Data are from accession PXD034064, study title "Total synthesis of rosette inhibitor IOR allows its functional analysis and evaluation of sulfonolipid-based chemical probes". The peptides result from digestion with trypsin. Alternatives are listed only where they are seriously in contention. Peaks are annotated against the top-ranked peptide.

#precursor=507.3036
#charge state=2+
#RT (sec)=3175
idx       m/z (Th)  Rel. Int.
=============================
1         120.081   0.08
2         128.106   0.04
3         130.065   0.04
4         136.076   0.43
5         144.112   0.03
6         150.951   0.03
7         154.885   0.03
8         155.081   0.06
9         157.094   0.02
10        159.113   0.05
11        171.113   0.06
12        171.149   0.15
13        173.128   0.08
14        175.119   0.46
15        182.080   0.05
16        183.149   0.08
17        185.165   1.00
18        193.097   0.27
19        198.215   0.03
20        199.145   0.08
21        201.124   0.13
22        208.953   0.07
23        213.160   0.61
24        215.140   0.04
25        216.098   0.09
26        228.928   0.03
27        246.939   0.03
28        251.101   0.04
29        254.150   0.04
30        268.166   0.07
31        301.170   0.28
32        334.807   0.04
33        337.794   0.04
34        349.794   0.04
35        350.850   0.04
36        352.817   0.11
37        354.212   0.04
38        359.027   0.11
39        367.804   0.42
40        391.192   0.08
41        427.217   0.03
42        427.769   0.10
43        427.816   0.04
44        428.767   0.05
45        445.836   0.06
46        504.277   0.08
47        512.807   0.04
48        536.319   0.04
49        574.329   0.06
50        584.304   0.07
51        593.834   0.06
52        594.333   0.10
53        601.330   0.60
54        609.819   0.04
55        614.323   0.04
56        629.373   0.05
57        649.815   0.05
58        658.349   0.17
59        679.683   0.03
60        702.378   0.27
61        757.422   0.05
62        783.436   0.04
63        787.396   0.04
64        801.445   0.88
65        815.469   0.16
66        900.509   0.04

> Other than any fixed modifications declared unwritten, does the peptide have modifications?
No, nothing to report.

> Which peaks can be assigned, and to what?
internal-VV-CO (171.149) | internal-VT-CO (173.128) | y(1) (175.119) | a(2) (185.165) | internal-VV (199.145) | internal-VT (201.124) | b(2) (213.160) | internal-LT (215.140) | y(5)^2+ (301.170) | y(3) (391.192) | internal-PLTD (427.217) | y(4) (504.277) | y(5)-NH3 (584.304) | y(5) (601.330) | y(6) (702.378) | y(7)-H2O (783.436) | y(7) (801.445) | y(8) (900.509)

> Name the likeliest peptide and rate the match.
LVVTPLTDR [99%]

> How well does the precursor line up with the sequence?
Referenced to the computed m/z of 507.3031, the error is +0.9 ppm.

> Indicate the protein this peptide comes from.
Dynein (PTSG_09935, F2UNK1, Salpingoeca rosetta), residues 2140 to 2148 (shared; other genes: 3).

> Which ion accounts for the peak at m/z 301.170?
That's y(5)^2+ at m/z 301.170, in other words the last 5 residues (PLTDR), charge 2+.

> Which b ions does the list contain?
b2.